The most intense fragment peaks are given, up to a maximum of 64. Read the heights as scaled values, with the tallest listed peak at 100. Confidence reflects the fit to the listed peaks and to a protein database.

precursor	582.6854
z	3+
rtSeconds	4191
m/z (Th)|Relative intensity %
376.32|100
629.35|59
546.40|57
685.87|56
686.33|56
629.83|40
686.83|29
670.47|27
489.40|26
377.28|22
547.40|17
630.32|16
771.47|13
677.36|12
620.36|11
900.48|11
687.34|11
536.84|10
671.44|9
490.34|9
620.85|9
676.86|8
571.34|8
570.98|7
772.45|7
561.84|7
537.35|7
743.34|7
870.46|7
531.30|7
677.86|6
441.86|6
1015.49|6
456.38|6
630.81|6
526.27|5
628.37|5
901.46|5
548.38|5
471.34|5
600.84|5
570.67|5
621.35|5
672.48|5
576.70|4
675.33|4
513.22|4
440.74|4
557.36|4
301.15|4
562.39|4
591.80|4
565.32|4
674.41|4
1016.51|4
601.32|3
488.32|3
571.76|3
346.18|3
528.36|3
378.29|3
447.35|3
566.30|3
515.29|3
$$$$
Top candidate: (+229.16)-LDLTVVENGSLK(+229.16) (probable); or (+229.16)-AVIGDASETALLK(+229.16) (outside chance)
The fragments do not clearly separate these candidates.
Mods: a TMT 6/10/11-plex tag on the N-terminus and a TMT 6/10/11-plex tag on K12
Elemental formula: C72[13C]8H138N16[15N]2O24
Precursor error: +0.2 ppm
Intensity explained: 41%
Explained peaks under the best match:
m/z 376.32: y1
m/z 377.28: y1 13C
m/z 471.34: y2-H2O
m/z 488.32: y7^2+
m/z 489.40: y2
m/z 490.34: y2 13C
m/z 571.34: b3
m/z 620.36: b10-H2O^2+
m/z 629.35: b10^2+
m/z 676.86: b11-H2O^2+
m/z 685.87: b11^2+
m/z 771.47: b5
m/z 772.45: b5 13C
m/z 870.46: b6

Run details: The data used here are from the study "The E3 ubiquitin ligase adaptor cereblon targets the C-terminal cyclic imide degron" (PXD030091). The study covers Homo sapiens and Bos taurus. Proteolytic enzyme: trypsin. Instrument = Orbitrap Fusion Lumos; fragmentation = CID. Fragments were measured at unit resolution, so match them within 0.5 m/z.